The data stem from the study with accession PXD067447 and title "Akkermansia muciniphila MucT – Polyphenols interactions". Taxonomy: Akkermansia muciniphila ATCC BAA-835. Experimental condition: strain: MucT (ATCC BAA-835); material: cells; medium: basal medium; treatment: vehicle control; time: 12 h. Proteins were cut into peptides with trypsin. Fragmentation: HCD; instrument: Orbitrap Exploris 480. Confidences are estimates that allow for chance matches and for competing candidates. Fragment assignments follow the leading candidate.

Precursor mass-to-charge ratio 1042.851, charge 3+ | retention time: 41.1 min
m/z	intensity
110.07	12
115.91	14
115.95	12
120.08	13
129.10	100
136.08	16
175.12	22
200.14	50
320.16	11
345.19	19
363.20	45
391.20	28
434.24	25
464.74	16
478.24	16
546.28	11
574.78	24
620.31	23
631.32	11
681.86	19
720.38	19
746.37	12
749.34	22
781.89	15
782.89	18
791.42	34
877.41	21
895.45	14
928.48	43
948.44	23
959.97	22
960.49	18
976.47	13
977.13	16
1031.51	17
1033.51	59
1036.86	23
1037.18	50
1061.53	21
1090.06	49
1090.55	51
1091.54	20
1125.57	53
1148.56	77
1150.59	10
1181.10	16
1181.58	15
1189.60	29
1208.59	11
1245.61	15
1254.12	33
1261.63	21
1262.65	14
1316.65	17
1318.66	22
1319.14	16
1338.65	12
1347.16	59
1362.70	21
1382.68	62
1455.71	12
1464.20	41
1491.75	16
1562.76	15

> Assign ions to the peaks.
175.12 is y1 +R | 478.24 is y4 +TAM | 720.38 is y6 +NK | 791.42 is y7 +A | 928.48 is y8 +H | 464.74 is y8^2 | 1091.54 is y9 +Y | 546.28 is y9^2 | 1148.56 is y10 +G | 574.78 is y10^2 | 1261.63 is y11 +L | 631.32 is y11^2 | 1362.70 is y12 +T | 681.86 is y12^2 | 1491.75 is y13 +E | 746.37 is y13^2 | 1562.76 is y14 +A | 781.89 is y14^2 | 895.45 is y16^2 +NL | 959.97 is y17^2 +E | 1033.51 is y18^2 +F | 1090.06 is y19^2 +L | 1125.57 is y20^2 +A | 1189.60 is y21^2 +Q | 1254.12 is y22^2 +E | 1318.66 is y23^2 +E | 1347.16 is y24^2 +G | 1382.68 is y25^2 +A | 1464.20 is y26^2 +Y | 976.47 is y26^3 | 200.14 is b2 +AK | 363.20 is b3 +Y | 434.24 is b4 +A | 620.31 is b6 +GE | 749.34 is b7 +E | 877.41 is b8 +Q | 948.44 is b9 +A | 1061.53 is b10 +L | 1208.59 is b11 +F | 782.89 is b14^2 +ENL | 1181.10 is y21-NH3^2 | 1245.61 is y22-NH3^2 | 1338.65 is y24-NH3^2 | 1455.71 is y26-NH3^2 | 345.19 is b3-H2O | 1316.65 is b24-NH3^2 | 1036.86 is prec-H2O^3 | 1037.18 is prec-NH3^3 | 110.07 is imm. H | 120.08 is imm. F | 136.08 is imm. Y

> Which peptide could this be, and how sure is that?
{"AKYAGEEQALFENLAETLGYHANKTAMR": "99%"}